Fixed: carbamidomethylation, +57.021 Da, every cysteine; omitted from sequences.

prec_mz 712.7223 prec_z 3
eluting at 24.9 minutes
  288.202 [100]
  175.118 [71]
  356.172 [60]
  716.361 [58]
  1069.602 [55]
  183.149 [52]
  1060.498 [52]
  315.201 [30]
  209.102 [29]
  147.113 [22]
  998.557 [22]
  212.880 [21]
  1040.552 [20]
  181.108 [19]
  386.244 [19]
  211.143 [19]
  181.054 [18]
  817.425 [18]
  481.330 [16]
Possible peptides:
1) RKPVPIVTGQGDATGQAGDLR - 0.90
Monoisotopic mass: 2135.1447 Da
Precursor error: +0.2 ppm
Matched intensity: 55%
Bond coverage: 6 of 20
Peak labels: 175.118 is y1, 288.202 is y2, 716.361 is y7, 817.425 is y8, 1060.498 is y11, 481.330 is b4, 183.149 is int PI-CO, 211.143 is int PI

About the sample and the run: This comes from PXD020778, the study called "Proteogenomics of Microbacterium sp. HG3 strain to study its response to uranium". The biological material was derived from Microbacterium sp. Sample conditions: strain: HG3. Enzymatic digestion was performed using trypsin. The mass spectrometer was Q Exactive HF.